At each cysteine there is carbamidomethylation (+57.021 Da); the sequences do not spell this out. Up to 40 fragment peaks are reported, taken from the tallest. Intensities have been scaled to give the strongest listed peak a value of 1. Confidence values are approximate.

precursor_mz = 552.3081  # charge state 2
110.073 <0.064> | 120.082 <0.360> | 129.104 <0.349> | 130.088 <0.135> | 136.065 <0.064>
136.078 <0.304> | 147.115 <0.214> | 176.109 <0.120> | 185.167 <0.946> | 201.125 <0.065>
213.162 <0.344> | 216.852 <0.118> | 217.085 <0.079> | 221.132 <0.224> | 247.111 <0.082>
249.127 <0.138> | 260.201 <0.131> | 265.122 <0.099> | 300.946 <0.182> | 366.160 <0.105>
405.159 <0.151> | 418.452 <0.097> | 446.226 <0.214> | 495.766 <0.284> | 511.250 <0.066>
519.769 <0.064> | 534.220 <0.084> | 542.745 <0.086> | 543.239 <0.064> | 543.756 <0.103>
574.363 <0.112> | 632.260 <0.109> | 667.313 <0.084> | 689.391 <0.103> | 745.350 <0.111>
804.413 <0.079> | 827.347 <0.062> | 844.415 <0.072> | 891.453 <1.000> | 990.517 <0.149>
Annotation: 147.115 (y1 +K), 260.201 (y2 +L), 574.363 (y5 +KGE), 689.391 (y6 +D), 804.413 (y7 +D), 891.453 (y8 +S), 446.226 (y8++), 990.517 (y9 +V), 495.766 (y9++), 213.162 (b2 +IV), 844.415 (b8), 129.104 (y1-H2O), 130.088 (y1-NH3), 185.167 (a2)
Assignment: IVSDDKGELK, 0.99
Modifications: none
Elemental formula: C47H82N12O18
Calculated mass: 1102.5870 Da
Order not fixed by the main ion series: K6-E8

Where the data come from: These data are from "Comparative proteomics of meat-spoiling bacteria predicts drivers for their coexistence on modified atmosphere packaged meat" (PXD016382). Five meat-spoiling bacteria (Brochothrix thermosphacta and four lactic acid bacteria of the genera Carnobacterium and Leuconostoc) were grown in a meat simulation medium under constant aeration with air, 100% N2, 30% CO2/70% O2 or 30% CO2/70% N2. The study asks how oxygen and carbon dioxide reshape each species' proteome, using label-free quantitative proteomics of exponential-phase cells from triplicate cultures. Sample conditions: material: bacterial cells; medium: meat simulation medium; time: exponential growth phase. Enzyme: trypsin. Which instrument and fragmentation? Q Exactive HF-X and HCD.